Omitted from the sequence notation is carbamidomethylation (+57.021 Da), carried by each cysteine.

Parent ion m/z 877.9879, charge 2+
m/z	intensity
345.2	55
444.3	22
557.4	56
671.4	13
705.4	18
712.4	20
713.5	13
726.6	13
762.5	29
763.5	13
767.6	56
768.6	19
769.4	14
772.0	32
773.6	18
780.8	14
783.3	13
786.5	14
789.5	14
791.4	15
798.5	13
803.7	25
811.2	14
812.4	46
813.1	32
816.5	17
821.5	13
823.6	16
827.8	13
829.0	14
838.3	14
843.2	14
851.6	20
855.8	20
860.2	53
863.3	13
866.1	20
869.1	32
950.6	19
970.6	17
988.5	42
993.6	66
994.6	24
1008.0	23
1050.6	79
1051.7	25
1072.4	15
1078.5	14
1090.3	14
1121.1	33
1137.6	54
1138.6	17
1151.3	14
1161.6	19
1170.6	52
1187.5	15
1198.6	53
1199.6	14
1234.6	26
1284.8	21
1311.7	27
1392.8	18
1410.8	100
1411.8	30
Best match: VLEEFSGPEPILVGRL (almost certain)
PTMs: none; Molecular formula: C81H131N19O24; Mass error: -0.1 ppm; Share of listed intensity explained: 54%; Cleavages seen: 10 of 15; Source protein: Cadherin-8 (CDH8, P55286); Position in protein: 70-85; Measured neutral mass: 1753.961 Da
Annotated peaks: 345.2 is y3, 444.3 is y4, 557.4 is y5, 705.4 is b6, 767.6 is y7, 768.6 is y7 M+1, 772.0 is y14^2, 812.4 is b15^2, 869.1 is prec-H2O^2, 988.5 is b9, 993.6 is y9, 994.6 is y9 M+1, 1050.6 is y10, 1051.7 is y10 M+1, 1137.6 is y11, 1138.6 is y11 M+1, 1198.6 is b11, 1199.6 is b11 M+1, 1284.8 is y12, 1311.7 is b12, 1392.8 is b13-H2O, 1410.8 is b13, 1411.8 is b13 M+1

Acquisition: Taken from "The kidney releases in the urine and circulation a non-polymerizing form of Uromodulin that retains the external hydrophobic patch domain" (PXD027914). The material is from Homo sapiens. Sample details: method: Orbitrap Fusion Lumos, chymotrypsin digest, CID. Proteolysis was carried out with chymotrypsin. The experiment used CID for fragmentation. Fragment m/z values are accurate only to about 0.5.